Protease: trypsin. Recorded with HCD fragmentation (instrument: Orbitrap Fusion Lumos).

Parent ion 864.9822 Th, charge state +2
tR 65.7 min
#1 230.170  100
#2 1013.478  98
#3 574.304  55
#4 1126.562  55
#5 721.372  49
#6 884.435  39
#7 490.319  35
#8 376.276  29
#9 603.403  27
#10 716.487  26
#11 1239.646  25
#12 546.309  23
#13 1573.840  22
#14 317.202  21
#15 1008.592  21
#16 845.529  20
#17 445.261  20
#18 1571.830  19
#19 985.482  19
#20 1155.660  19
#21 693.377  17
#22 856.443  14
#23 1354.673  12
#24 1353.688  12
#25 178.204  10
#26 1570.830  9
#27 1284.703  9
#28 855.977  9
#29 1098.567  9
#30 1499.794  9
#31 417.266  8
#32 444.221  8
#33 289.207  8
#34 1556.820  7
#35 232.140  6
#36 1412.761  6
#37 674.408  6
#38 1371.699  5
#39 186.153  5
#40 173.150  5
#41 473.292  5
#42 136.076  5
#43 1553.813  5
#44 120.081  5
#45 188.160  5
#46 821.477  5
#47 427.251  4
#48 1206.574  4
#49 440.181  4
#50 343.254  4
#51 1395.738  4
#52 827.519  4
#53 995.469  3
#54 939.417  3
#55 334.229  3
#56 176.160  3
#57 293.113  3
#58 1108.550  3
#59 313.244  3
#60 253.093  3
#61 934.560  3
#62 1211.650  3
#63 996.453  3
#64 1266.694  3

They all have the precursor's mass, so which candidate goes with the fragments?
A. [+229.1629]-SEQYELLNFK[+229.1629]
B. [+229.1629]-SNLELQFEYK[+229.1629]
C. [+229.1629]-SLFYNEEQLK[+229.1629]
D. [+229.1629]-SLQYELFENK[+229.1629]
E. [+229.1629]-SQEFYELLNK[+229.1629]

Option E: [+229.1629]-SQEFYELLNK[+229.1629].

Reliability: almost certain
Peak assignments:
- 120.081: imm. F
- 136.076: imm. Y
- 230.170: tag ion
- 289.207: a1
- 293.113: int YE
- 317.202: b1
- 376.276: y1
- 417.266: a2
- 427.251: b2-H2O
- 440.181: int EFY
- 445.261: b2
- 473.292: y2-NH3
- 490.319: y2
- 546.309: a3
- 574.304: b3
- 603.403: y3
- 693.377: a4
- 716.487: y4
- 721.372: b4
- 827.519: y5-H2O
- 845.529: y5
- 855.977: precursor-H2O(2+)
- 856.443: a5
- 884.435: b5
- 985.482: a6
- 995.469: b6-H2O
- 996.453: b6-NH3
- 1008.592: y6
- 1013.478: b6
- 1098.567: a7
- 1108.550: b7-H2O
- 1126.562: b7
- 1155.660: y7
- 1211.650: a8
- 1239.646: b8
- 1266.694: y8-H2O
- 1284.703: y8
- 1353.688: b9
- 1395.738: y9-NH3
- 1412.761: y9
Further peaks fit a co-eluting peptide: [+229.1629]-IPAYFITVHDPAVPPGEDPDGR (3+, m/z 864.78): y2 232.140, y4 444.221, b4 674.408, b5 821.477, b6 934.560, y9 939.417, y12 1206.574